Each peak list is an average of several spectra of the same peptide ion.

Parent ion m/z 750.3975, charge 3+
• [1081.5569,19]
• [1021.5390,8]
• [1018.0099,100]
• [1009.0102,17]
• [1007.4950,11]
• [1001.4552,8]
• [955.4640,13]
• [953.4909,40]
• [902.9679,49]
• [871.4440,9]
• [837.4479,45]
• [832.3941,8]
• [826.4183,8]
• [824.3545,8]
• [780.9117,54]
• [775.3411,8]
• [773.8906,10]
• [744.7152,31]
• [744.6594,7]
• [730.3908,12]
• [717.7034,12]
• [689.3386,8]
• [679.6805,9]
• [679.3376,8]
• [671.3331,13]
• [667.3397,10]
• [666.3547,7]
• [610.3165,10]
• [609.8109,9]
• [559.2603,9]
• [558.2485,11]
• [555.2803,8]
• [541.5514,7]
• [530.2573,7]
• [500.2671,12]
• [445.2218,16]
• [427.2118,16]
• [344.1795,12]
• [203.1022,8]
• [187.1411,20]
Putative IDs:
  TLETMLTQLHPHQC[+57.0215]LVSLK (confidence 0.99)
PTMs: carbamidomethylation on C14; Chemical formula: C98H165N27O29S2; Calculated mass: 2248.1708 Da; Matched intensity: 72%; Backbone bonds with an ion: 9 of 18; Order taken from the database: T1-L2, P11-K19
Fragment matches: 1081.5569 = y9; 609.8109 = y10++; 666.3547 = y11++; 730.3908 = y12++; 780.9117 = y13++; 837.4479 = y14++; 902.9679 = y15++; 953.4909 = y16++; 1018.0099 = y17++; 344.1795 = b3; 445.2218 = b4; 689.3386 = b6; 1009.0102 = y17-H2O++; 427.2118 = b4-H2O; 558.2485 = b5-H2O; 671.3331 = b6-H2O; 187.1411 = a2; 744.7152 = precursor-NH3+++; 610.3165 = y10++ M+1

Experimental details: Sample species: Zea mays. Fragmentation = CID.